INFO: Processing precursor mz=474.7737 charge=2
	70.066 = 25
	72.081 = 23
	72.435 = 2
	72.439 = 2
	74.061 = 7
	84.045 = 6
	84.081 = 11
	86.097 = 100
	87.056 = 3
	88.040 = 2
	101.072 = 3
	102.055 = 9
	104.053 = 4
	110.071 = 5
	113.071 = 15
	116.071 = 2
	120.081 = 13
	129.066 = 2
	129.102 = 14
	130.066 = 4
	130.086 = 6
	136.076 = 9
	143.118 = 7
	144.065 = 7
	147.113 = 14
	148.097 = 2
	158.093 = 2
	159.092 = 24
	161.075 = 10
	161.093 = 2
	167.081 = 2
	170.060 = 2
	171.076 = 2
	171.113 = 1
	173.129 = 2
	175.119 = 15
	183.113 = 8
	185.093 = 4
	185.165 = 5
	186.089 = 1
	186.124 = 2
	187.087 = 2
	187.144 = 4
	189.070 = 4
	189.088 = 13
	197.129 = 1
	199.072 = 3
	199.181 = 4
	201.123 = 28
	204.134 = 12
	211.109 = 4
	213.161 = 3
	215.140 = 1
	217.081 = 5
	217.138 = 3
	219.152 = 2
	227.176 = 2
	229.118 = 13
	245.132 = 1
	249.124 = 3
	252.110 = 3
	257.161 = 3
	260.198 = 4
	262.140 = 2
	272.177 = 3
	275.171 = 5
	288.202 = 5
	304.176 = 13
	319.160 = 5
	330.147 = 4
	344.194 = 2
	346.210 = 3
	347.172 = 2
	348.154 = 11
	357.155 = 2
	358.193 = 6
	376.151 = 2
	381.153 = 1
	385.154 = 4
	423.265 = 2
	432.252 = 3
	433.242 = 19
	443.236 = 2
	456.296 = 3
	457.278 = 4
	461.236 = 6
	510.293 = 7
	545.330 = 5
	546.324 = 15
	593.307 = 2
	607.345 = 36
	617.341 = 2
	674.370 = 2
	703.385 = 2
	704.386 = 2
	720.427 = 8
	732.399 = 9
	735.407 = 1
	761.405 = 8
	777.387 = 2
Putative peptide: EVLPSYIK
Conf.: confident
PTMs: none | Theoretical neutral mass: 947.5328 Da | Mass error: +0.1 ppm | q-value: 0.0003
Matched peaks: 147.113 -> y(1) | 260.198 -> y(2) | 423.265 -> y(3) | 510.293 -> y(4) | 607.345 -> y(5) | 304.176 -> y(5)^2 | 720.427 -> y(6) | 229.118 -> b(2) | 129.102 -> y(1)-18 | 130.086 -> y(1)-17 | 211.109 -> b(2)-18 | 102.055 -> a(1) | 201.123 -> a(2) | 167.081 -> internal PS-18 | 185.093 -> internal PS | 185.165 -> internal VL-28 | 213.161 -> internal VL | 330.147 -> internal PSY-18 | 348.154 -> internal PSY | 461.236 -> internal LPSY | 70.066 -> imm. P | 72.081 -> imm. V | 84.045 -> imm. E-18 | 84.081 -> imm. K-17 | 86.097 -> imm. L/I | 136.076 -> imm. Y

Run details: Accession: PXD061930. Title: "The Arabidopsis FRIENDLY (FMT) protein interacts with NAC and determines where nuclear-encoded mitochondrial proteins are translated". Source organism: Arabidopsis thaliana. Conditions of this sample: material: seedlings; time: 8 days growth, 6 h biotin labelling; medium: liquid medium; extract: streptavidin-purified biotinylated proteins, on-bead trypsin digest. Proteolysis was carried out with trypsin. Spectra from Q Exactive Plus.